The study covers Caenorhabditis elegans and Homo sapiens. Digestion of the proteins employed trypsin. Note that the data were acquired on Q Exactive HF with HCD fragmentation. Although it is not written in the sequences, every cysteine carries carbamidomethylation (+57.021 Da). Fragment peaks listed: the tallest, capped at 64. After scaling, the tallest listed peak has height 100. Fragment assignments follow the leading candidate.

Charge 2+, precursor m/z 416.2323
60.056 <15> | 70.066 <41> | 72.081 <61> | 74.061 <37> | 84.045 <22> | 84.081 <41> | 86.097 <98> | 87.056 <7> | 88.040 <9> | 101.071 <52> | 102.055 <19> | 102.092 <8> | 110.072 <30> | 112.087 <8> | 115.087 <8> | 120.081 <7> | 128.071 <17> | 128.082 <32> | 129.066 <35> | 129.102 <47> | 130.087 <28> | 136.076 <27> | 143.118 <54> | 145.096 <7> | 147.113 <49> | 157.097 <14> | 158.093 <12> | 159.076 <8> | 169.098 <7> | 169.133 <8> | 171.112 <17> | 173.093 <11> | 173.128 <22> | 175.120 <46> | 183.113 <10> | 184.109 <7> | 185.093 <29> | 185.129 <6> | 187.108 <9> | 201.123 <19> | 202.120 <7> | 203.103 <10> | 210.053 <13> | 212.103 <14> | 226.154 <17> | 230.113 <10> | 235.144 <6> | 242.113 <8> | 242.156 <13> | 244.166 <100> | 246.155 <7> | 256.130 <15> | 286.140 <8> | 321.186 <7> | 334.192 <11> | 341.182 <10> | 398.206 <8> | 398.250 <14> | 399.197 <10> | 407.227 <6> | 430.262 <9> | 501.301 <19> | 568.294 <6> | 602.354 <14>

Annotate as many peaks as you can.
y2: 244.166
immonium V: 72.081
a2: 101.071
y1: 147.113
y1-H2O: 129.102
immonium P: 70.066
immonium K-NH3: 84.081
immonium T: 74.061
b2: 129.066
y1-NH3: 130.087
y5: 501.301
y2-H2O: 226.154
y6: 602.354
b3-H2O: 212.103
b3: 230.113
y4: 430.262
a3: 202.120
p-H2O^2+: 407.227

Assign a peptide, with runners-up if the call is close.
GATTASVPK, probability 0.99

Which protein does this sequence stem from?
US6 (CELE_F46C8.3, Q9GYP5, Caenorhabditis elegans), residues 174 to 182.

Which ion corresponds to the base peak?
The signal at m/z 244.166 corresponds to y2, namely the last 2 residues (PK), charge 1+.